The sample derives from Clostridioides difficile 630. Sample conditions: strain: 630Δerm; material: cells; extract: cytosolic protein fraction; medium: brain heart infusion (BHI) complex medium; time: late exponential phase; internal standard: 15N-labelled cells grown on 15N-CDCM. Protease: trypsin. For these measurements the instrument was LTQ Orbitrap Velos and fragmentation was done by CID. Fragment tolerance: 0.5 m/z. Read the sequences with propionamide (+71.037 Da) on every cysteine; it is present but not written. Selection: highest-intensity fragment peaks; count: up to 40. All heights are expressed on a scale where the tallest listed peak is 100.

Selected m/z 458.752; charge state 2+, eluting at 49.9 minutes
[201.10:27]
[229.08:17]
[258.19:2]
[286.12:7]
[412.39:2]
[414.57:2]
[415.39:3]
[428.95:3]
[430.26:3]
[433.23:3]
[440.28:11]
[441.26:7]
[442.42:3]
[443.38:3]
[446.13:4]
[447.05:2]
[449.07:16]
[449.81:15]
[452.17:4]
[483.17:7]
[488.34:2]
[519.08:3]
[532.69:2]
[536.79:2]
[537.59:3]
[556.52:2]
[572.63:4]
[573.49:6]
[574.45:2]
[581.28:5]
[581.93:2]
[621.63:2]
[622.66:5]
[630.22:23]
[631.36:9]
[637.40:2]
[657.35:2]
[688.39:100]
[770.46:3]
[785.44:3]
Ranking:
#1 DIGEEILK, probability 0.85
#2 DIDIEALK, probability 0.15
PTMs: none
Chemical formula: C40H69N9O15
Calculated mass: 915.4913 Da
Explained intensity: 56%
Backbone bonds with an ion: 4 of 7
Order taken from the database: D1-I2, E4-I6
Peaks accounted for (top candidate):
y5 631.36
y6 688.39
b2 229.08
b3 286.12
b6 657.35
b7 770.46
a2 201.10
a3 258.19
parent-H2O^2+ 449.81